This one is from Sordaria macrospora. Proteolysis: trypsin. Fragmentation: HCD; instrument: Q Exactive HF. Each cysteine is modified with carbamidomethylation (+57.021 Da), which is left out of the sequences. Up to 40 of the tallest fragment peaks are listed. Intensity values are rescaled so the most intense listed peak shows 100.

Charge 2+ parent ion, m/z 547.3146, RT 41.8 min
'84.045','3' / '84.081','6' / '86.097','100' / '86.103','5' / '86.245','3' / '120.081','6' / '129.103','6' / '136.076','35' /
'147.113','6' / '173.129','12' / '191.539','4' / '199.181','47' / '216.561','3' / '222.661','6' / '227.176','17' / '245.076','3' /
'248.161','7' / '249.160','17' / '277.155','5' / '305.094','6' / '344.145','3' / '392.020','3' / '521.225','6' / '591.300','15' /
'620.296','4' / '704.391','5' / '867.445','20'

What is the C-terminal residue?
K (lysine).

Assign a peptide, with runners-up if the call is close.
- LLYIDEVTK [almost certain, 99%]

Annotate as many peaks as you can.
84.045 is imm(E-18) | 84.081 is imm(K-17) | 86.097 is imm(L/I) | 129.103 is y1-18 | 136.076 is imm(Y) | 147.113 is y1 | 199.181 is a2 | 227.176 is b2 | 245.076 is int(DE) | 248.161 is y2 | 249.160 is int(LY-28) | 277.155 is int(LY) | 344.145 is int(DEV) | 521.225 is int(YIDE) | 591.300 is y5 | 704.391 is y6 | 867.445 is y7

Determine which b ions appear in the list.
b2.

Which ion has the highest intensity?
m/z 86.097 is labelled imm(L/I), which refers to the immonium ion of leucine or isoleucine.